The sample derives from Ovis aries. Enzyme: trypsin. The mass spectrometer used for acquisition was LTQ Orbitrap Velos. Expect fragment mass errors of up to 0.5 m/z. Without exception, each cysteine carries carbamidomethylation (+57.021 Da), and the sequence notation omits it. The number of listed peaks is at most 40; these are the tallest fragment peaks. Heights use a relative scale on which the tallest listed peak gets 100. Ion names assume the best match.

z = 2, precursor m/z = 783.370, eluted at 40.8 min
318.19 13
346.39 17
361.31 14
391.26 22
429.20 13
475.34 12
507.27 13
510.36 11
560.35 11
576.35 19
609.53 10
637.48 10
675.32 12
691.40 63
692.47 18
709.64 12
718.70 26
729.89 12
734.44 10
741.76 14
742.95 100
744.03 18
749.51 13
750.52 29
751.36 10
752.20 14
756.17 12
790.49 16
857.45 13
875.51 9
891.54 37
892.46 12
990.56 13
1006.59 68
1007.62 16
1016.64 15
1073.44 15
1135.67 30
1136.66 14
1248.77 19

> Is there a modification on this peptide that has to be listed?
Yes - oxidation on M3.

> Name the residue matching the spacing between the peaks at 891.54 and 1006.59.
The gap amounts to 115.05; the matching residue is aspartate (D) at residue mass 115.03.

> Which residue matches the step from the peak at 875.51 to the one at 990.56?
The gap is 115.05, which matches aspartate (D), residue mass 115.03.

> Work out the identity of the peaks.
346.39 → y3
475.34 → y4
576.35 → y5
691.40 → y6
790.49 → y7
891.54 → y8
1006.59 → y9
1135.67 → y10
1248.77 → y11
318.19 → b3
560.35 → b5
675.32 → b6
875.51 → b8
990.56 → b9
857.45 → b8-H2O
692.47 → y6 isotope
892.46 → y8 isotope
1007.62 → y9 isotope
1136.66 → y10 isotope

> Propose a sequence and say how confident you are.
LGM[Oxidation]LEDTVDTEAQK (near certain)

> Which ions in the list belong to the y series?
y3, y4, y5, y6, y7, y8, y9, y10 and y11.